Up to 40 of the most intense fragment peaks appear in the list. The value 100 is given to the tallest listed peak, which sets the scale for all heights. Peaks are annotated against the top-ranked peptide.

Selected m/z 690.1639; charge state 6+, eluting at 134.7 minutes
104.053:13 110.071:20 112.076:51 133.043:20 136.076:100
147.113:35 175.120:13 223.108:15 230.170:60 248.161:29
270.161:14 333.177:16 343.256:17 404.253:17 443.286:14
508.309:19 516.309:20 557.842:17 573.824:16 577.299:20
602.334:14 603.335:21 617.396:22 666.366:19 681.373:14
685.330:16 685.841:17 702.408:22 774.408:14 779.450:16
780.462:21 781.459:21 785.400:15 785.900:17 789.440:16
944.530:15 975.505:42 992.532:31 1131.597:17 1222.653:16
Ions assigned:
immonium M 104.053
immonium C(cam) 133.043
immonium Y 136.076
cleaved tag 230.170
b2 443.286
b5(2+) 516.309
b6(2+) 573.824
y8(2+) 577.299
b7(2+) 602.334
b8(2+) 666.366
y10(2+) 685.330
y12(2+) 785.400
y12(2+) M+1 785.900
Proposed peptide: (+229.16)-NVAC(+57.02)K(+229.16)N(+0.98)GQTNC(+57.02)YQSYSTMSITDC(+57.02)RETGSSK(+229.16)
Est. probability: 90%
Modified residues: a TMT 6/10/11-plex tag on the N-terminus, carbamidomethylation on C4, a TMT 6/10/11-plex tag on K5, deamidation on N6, carbamidomethylation on C11, carbamidomethylation on C23 and a TMT 6/10/11-plex tag on K30
Chemical formula: C160[13C]12H278N45[15N]3O61S4
Calculated mass: 4134.9324 Da
Error: +1.8 ppm
Matched intensity: 38%
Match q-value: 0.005
Protein: Ribonuclease pancreatic (RNASE1, P61823)
Protein positions: 88-117
Protein's organism: Bos taurus
Precursor neutral mass: 4134.940 Da
Order not fixed by the main ion series: N1-V2, A3-K5, T9-M18, S19-I20, T21-D22, C23-K30

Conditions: Species of origin: Mus musculus. Recorded for this sample: strain: C3H/10T1/2; material: cell lysate; extract: 4xS1m aptamer RNA pulldown, RNase A eluate. Peptides were produced with trypsin as the protease. The fragmentation method was HCD, and the measurements were made on LTQ Orbitrap Elite.